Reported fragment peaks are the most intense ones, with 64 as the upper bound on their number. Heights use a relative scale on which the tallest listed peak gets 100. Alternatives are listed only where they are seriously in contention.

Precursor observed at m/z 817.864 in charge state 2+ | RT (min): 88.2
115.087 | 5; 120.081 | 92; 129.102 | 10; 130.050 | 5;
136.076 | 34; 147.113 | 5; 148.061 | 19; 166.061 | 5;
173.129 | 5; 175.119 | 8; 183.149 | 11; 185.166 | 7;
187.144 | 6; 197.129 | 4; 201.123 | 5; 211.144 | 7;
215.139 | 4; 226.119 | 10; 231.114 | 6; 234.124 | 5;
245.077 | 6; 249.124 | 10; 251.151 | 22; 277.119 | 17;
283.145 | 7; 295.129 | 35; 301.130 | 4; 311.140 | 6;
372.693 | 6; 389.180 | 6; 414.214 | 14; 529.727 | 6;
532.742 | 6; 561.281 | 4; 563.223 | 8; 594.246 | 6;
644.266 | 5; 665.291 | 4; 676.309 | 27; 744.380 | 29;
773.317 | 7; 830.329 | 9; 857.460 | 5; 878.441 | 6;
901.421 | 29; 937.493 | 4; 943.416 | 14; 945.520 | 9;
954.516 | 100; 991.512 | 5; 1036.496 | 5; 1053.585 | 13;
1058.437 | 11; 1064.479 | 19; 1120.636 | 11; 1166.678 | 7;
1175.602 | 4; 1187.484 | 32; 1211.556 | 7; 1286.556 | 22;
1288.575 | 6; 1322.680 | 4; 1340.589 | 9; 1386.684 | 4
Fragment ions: y1 +E at 148.061, y2 +F at 295.129, b2 +IH at 251.151, b3 +Y at 414.214, b4 +F at 561.281, b5 +D at 676.309, b7 +PQ at 901.421, b8 +Y at 1064.479, b8^2 at 532.742, b9 +F at 1211.556, b10 +E at 1340.589, y1-H2O at 130.050, y2-H2O at 277.119, a8 at 1036.496, internal-PQ at 226.119, internal-YF-CO at 283.145, internal-HY at 301.130, internal-YF at 311.140, internal-PQY at 389.180, internal-HYFD at 563.223, internal-PQYFE at 665.291, imm F at 120.081, imm Y at 136.076
Potential peptides:
- IHYFDPQYFEFE | 0.99
Bonds covered: 9 of 11 | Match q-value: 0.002 | Protein's organism: Homo sapiens | Neutral mass: 1633.713 Da | Specificity: one end was not made by the enzyme | Residues whose order the peaks leave open: I1-H2, P6-Q7

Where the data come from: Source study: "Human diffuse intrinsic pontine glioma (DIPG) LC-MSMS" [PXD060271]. The material is from Homo sapiens. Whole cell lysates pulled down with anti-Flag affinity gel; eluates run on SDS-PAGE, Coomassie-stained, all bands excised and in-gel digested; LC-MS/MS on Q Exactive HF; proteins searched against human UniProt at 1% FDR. Sample details: material: cells; extract: anti-Flag immunoprecipitation. Peptides were generated by digestion with trypsin. Instrument and fragmentation method: Q Exactive HF, HCD.